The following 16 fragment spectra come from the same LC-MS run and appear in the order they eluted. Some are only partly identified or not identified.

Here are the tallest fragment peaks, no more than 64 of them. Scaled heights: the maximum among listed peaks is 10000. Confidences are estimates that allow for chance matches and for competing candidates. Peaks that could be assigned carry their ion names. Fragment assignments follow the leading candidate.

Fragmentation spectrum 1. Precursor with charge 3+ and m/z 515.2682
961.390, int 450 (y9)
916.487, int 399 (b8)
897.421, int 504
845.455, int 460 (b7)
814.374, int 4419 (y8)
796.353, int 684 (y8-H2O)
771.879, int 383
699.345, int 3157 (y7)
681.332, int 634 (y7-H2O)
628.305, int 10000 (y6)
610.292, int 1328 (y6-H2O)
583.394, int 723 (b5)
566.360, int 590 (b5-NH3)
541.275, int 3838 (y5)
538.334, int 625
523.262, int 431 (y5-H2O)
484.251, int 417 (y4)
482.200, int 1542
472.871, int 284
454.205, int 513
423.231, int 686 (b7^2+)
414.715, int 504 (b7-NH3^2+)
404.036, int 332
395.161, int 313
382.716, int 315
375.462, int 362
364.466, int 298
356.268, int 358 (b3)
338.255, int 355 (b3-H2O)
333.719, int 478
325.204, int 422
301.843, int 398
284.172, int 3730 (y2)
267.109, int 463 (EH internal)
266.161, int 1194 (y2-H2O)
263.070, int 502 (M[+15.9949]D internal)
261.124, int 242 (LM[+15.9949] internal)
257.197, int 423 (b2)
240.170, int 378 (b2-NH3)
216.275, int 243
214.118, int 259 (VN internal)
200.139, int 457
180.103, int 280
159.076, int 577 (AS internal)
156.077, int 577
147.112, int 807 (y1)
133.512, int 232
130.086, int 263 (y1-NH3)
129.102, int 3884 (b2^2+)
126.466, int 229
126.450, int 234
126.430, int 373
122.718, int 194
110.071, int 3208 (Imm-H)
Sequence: KKVNLM[+15.9949]DASGAEHK
Match confidence: 0.99
Observed mass: 1542.783 Da

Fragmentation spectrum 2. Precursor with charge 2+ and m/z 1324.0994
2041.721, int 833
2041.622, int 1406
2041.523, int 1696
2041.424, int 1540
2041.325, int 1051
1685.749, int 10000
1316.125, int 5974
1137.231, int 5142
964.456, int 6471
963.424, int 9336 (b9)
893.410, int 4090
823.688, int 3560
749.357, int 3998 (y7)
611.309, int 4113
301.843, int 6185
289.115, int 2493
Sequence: APFSAHQSHPTSQQQHENSEQGSK
Match confidence: 0.60
Could also be: none of these, 0.40
Observed mass: 2646.184 Da

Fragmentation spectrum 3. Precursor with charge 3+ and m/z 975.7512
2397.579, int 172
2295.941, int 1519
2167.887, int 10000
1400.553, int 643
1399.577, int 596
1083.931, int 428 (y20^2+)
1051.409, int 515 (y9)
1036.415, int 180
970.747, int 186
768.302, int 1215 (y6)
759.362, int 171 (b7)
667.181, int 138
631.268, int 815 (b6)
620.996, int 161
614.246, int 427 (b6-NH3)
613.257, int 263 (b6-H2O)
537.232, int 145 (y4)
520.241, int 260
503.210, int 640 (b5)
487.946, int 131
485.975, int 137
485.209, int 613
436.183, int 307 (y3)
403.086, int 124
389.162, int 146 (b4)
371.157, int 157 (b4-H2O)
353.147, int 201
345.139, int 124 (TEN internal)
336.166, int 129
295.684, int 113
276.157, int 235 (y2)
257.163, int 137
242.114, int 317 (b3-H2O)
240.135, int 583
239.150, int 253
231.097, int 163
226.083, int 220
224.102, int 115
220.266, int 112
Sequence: ASTENQKPAGNAC[+57.0215]AC[+57.0215]GTRPADAC[+57.0215]TC[+57.0215]EK
Match confidence: 0.90
Observed mass: 2924.232 Da

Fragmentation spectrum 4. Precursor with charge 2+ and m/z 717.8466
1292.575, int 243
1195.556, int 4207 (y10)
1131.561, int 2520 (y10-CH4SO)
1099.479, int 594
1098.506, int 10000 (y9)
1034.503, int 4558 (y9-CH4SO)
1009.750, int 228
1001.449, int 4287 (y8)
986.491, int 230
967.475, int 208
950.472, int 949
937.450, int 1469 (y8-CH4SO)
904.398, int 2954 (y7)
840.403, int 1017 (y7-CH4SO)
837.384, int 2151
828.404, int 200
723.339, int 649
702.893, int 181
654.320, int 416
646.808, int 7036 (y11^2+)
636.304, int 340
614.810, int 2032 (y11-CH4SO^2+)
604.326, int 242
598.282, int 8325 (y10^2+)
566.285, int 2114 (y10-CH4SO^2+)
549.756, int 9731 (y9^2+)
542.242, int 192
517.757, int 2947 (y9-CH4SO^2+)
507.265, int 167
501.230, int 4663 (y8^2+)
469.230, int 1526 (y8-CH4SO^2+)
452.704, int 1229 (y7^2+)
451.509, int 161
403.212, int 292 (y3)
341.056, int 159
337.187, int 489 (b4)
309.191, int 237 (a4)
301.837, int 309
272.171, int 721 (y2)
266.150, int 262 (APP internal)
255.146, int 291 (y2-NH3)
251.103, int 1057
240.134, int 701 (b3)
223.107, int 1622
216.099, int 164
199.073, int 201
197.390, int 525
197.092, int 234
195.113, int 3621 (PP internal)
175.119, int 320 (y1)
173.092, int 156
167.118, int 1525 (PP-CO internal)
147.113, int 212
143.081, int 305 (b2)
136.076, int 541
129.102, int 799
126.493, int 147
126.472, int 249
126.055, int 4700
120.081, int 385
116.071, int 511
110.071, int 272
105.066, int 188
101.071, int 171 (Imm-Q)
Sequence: AAPPPPPM[+15.9949]QEMPR
Match confidence: 0.95
Observed mass: 1433.679 Da

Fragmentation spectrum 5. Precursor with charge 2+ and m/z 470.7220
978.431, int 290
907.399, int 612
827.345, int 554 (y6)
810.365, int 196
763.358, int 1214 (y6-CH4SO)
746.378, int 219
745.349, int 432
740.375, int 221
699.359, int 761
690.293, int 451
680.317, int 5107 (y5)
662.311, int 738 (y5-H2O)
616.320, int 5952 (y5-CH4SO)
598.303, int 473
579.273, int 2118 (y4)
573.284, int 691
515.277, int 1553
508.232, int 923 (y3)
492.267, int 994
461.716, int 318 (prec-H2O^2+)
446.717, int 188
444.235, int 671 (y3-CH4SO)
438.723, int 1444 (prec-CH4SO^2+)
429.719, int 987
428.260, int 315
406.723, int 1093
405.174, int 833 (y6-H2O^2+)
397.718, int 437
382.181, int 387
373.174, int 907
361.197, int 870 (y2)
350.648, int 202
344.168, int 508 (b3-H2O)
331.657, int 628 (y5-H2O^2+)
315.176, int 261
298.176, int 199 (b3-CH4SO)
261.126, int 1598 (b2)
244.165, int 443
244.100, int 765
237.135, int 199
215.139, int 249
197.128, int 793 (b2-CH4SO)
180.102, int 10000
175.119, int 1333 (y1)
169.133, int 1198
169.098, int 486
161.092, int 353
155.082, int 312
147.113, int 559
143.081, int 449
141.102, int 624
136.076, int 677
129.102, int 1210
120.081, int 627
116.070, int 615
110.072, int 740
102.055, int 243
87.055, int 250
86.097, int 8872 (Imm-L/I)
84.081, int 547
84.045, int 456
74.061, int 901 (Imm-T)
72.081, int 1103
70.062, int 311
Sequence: LM[+15.9949]TAM[+15.9949]WR
Match confidence: 0.99
Observed mass: 939.429 Da

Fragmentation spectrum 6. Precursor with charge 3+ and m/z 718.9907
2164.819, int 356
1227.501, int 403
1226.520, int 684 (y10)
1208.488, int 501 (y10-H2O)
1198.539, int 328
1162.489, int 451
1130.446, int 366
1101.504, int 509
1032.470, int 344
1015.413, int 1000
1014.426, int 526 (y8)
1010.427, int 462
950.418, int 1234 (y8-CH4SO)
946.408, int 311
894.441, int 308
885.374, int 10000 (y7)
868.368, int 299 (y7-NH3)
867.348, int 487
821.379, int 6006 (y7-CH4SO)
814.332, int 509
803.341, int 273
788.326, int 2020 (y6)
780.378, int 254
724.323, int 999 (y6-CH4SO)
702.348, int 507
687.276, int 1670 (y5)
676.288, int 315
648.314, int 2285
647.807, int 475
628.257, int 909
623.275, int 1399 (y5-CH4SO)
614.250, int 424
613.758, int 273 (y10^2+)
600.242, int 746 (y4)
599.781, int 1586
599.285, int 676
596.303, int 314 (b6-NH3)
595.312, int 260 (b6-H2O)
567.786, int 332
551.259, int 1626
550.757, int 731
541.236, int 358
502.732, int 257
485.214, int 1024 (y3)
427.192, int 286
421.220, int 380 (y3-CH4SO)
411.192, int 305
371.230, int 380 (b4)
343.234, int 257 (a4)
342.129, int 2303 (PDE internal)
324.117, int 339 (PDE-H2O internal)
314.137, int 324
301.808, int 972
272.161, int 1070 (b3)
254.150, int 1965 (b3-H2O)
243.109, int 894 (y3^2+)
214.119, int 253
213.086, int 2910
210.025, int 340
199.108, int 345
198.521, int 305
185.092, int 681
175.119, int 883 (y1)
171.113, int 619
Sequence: ASLVNQTTNPDEPTSDYM[+15.9949]R
Match confidence: 0.99
Observed mass: 2153.950 Da

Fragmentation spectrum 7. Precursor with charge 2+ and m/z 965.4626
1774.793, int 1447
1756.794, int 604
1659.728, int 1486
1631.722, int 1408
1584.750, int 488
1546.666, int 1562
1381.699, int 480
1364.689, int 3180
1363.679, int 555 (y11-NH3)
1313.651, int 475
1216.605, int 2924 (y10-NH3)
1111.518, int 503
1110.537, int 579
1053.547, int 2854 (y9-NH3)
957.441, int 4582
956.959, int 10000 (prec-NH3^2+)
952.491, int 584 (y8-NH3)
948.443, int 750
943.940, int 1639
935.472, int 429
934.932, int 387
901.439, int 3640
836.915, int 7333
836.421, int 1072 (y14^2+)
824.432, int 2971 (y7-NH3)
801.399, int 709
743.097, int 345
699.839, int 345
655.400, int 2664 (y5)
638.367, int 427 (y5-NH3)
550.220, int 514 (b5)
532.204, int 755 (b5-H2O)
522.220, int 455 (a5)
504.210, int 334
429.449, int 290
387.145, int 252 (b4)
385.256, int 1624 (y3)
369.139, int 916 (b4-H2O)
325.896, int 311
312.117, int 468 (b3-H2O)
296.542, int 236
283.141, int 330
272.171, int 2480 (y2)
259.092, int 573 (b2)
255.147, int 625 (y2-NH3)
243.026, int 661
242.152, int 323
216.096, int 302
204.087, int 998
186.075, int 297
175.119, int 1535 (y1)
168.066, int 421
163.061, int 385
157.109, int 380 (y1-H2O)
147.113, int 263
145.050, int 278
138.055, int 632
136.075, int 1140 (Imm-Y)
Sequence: EEAGYFYTQGENRLPR
Match confidence: 0.90
Observed mass: 1928.911 Da

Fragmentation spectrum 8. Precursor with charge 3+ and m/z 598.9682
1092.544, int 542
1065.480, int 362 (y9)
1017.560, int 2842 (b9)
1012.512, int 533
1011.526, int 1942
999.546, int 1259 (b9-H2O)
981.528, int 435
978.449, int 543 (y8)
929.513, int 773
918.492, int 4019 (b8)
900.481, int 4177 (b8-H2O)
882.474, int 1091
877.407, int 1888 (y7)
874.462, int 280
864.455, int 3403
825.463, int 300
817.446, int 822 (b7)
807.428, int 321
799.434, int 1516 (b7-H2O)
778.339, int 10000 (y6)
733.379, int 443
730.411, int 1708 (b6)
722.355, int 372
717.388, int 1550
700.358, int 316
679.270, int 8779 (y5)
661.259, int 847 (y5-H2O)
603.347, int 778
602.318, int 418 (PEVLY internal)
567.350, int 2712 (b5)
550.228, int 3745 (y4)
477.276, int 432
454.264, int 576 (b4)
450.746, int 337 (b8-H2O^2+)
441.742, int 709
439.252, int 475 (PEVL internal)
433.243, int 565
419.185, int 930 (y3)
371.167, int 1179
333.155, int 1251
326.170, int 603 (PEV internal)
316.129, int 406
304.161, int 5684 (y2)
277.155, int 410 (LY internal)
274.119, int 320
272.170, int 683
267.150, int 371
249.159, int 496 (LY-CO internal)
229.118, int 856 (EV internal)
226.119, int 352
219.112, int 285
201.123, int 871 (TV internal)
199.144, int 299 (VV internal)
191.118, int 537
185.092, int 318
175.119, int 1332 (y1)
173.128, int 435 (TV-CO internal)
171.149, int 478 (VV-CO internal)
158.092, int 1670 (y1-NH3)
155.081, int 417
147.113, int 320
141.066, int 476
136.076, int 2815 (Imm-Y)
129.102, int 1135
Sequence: KPEVLYSTVVEMDER
Match confidence: 0.99
Observed mass: 1793.883 Da

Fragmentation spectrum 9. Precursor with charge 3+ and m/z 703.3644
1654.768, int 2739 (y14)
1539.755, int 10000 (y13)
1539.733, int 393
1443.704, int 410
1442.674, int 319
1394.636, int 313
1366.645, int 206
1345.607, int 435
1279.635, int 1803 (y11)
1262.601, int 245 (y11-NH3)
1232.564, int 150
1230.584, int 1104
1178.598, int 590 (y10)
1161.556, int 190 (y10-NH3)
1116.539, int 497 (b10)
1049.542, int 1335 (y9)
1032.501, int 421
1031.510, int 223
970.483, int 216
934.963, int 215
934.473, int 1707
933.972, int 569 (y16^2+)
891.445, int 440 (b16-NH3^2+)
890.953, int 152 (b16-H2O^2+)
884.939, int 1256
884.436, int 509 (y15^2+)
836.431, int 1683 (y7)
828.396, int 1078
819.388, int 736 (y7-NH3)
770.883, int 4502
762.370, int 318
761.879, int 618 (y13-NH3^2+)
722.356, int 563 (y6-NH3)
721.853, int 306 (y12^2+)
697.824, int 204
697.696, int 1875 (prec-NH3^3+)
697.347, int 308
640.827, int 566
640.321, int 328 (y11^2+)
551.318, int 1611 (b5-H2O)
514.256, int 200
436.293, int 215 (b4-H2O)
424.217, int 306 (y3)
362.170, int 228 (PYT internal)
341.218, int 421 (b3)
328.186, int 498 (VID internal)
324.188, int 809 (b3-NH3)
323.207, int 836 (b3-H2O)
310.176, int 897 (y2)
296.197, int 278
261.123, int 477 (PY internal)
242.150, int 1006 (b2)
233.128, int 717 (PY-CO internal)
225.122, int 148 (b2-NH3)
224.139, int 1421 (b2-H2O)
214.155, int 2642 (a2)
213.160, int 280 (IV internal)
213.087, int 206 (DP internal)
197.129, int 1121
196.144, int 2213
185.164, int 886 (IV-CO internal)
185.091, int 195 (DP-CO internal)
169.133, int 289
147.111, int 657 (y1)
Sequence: QIVIDPYTEGRPPAFNYK
Match confidence: 0.99
Observed mass: 2107.071 Da

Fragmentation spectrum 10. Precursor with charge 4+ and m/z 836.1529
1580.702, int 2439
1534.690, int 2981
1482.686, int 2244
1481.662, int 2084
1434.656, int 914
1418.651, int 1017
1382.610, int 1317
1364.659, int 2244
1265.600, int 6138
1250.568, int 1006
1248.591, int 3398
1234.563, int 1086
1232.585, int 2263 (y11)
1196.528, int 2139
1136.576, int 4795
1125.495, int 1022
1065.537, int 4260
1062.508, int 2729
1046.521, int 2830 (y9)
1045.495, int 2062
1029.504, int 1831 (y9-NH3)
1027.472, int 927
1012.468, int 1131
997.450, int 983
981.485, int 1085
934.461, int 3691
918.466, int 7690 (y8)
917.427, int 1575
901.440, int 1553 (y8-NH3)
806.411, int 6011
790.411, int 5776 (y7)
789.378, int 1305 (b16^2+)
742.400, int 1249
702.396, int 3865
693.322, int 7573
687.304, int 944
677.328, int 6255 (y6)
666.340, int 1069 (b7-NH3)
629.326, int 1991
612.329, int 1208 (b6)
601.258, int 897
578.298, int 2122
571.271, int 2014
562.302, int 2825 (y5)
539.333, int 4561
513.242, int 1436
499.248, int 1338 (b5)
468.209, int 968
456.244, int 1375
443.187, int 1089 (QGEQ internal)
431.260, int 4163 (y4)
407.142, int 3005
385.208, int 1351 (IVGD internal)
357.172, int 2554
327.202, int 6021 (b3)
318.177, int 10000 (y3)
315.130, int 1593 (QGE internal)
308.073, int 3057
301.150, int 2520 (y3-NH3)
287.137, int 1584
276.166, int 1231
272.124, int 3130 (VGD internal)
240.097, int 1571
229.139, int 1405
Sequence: NIVGDLAQSGSIGHNNM[+15.9949]VTGQGEQQLDMINGK
Match confidence: 0.85
Could also be: none of these, 0.15
Observed mass: 3340.582 Da

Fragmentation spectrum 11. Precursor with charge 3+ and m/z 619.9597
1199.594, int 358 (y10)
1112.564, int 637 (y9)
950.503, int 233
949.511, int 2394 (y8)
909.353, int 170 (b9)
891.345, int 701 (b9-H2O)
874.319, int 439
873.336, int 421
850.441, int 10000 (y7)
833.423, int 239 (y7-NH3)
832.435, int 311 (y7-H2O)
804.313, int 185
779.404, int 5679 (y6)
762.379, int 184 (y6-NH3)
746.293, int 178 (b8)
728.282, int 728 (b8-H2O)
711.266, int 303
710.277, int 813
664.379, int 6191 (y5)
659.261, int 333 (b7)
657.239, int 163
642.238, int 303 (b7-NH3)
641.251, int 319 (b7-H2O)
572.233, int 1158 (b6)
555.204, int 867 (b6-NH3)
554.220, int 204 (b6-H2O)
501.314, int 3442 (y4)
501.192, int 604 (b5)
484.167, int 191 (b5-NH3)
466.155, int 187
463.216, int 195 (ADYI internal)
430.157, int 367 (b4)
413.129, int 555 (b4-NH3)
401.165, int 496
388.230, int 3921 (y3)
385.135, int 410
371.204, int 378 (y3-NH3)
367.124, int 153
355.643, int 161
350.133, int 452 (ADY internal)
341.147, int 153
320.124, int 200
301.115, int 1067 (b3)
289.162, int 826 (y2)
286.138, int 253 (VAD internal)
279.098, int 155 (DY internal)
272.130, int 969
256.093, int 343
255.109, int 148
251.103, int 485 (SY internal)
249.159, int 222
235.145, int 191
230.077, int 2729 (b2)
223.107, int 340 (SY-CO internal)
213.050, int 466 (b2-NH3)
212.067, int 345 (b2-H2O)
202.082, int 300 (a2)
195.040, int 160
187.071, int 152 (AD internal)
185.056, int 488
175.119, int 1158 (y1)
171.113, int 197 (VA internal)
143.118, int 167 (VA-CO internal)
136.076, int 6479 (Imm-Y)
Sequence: DNAEAASSYVADYIVNR
Match confidence: 0.99
Observed mass: 1856.857 Da

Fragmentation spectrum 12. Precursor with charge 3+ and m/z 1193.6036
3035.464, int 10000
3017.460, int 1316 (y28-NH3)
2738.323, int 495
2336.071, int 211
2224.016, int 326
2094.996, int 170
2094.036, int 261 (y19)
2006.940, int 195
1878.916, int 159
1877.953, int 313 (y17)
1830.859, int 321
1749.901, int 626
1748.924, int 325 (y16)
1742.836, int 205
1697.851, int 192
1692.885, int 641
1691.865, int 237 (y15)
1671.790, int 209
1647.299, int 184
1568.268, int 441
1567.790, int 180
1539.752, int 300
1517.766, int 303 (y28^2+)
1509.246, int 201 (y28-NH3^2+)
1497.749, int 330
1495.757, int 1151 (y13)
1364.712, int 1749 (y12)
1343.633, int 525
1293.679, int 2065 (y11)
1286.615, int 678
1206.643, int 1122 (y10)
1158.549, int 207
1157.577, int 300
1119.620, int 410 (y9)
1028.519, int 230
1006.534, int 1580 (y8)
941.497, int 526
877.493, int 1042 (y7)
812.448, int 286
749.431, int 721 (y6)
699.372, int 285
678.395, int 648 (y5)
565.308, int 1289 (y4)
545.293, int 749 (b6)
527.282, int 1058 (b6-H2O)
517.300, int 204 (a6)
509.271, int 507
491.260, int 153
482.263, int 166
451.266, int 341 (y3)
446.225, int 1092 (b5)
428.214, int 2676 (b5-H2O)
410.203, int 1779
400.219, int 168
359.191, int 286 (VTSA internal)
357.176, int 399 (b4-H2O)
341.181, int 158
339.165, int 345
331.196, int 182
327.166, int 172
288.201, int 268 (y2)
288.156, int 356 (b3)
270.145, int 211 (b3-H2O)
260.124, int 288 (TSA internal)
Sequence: SVTSAVPSLSEGKLESEEGPVMASSLEQAINYLR
Match confidence: 0.99
Observed mass: 3577.789 Da

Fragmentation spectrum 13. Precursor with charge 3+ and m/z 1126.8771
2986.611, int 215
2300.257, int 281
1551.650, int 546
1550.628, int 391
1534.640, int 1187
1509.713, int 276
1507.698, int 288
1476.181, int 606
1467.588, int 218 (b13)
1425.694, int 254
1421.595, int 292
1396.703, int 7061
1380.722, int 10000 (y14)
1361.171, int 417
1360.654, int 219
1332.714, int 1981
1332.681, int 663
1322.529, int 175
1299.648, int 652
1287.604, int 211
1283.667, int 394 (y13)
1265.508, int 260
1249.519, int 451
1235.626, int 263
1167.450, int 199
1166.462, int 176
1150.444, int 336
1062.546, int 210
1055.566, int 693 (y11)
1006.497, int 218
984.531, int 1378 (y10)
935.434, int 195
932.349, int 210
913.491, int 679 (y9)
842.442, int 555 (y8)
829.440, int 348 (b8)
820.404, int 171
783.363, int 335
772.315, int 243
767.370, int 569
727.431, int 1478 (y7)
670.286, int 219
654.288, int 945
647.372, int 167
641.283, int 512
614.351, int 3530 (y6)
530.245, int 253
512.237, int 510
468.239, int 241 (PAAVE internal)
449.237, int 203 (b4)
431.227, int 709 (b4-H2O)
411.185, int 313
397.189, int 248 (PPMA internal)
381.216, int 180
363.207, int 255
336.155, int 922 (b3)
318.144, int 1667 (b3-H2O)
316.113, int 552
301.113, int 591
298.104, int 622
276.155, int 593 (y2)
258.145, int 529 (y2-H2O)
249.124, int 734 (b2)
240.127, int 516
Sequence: TFSLPPSVM[+15.9949]EDC[+57.0215]SFVGVEPPMAAADIPAAVEK
Match confidence: 0.55
Could also be: TFSLPPSVMEDC[+57.0215]SFVGVEPPM[+15.9949]AAADIPAAVEK, 0.35
Too few site-determining ions to place the modification firmly.
Observed mass: 3377.609 Da

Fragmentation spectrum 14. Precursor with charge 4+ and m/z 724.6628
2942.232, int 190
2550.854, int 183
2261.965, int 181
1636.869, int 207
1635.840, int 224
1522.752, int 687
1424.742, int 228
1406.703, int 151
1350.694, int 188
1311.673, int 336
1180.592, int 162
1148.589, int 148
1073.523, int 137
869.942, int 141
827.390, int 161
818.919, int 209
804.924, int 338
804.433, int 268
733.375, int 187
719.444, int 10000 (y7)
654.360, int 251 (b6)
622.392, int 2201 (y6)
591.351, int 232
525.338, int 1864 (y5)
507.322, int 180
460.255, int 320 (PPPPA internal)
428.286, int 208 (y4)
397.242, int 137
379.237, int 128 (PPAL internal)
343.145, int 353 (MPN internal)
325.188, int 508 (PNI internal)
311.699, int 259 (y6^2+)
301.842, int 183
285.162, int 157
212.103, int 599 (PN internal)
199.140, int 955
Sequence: VVMPNIYASNGLIHAVDGILVPPPPALK
Match confidence: 0.60
Could also be: none of these, 0.40
Observed mass: 2894.622 Da

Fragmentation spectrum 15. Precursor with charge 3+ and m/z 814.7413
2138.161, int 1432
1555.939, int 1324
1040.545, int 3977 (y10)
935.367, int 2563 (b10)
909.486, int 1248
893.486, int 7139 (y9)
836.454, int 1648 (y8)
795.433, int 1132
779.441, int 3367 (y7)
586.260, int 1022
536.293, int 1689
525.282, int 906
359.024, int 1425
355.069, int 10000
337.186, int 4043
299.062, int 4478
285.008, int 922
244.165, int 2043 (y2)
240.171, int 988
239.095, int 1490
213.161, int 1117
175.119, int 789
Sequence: MSGGMGLPGM[+15.9949]PGISLFGGPPPMLPK
Match confidence: 0.40
Could also be: MSGGM[+15.9949]GLPGMPGISLFGGPPPMLPK, 0.30; M[+15.9949]SGGMGLPGMPGISLFGGPPPMLPK, 0.20
Too few site-determining ions to place the modification firmly.
Observed mass: 2441.202 Da

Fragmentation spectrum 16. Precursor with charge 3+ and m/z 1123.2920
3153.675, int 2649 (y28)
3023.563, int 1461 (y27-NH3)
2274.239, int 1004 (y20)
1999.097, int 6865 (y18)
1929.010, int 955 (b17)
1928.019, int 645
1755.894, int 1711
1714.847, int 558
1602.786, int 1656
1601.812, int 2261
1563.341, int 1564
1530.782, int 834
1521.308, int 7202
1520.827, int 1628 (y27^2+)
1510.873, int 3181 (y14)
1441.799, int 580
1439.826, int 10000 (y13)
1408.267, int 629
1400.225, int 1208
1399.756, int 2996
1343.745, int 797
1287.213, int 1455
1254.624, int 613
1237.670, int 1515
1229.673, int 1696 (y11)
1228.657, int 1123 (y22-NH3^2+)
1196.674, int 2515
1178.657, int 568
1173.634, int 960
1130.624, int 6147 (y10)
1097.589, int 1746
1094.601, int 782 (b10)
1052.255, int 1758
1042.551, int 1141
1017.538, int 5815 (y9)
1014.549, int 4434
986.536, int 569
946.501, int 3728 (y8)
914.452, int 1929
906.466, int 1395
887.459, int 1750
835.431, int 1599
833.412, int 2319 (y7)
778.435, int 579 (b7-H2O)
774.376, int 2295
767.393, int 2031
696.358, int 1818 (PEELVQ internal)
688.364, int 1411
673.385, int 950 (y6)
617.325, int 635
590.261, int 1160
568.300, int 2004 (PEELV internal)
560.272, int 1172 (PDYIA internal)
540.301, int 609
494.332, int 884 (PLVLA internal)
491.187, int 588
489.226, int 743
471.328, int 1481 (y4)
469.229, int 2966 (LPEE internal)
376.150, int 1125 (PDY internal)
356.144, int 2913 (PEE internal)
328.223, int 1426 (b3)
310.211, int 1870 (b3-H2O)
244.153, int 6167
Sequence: TILPEELVQAFKPDYIAPLVLALC[+57.0215]SDKVPK
Match confidence: 0.90
Observed mass: 3366.854 Da

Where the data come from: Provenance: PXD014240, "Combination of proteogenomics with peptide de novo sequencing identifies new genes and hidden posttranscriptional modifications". Biological source: Sordaria macrospora. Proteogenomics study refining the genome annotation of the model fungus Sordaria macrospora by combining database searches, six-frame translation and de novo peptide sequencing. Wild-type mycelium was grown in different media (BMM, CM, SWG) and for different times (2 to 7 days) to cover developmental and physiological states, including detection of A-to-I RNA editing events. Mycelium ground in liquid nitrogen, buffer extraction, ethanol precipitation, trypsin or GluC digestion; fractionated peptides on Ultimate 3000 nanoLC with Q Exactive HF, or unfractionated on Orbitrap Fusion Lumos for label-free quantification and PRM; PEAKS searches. Proteins were cut into peptides with trypsin.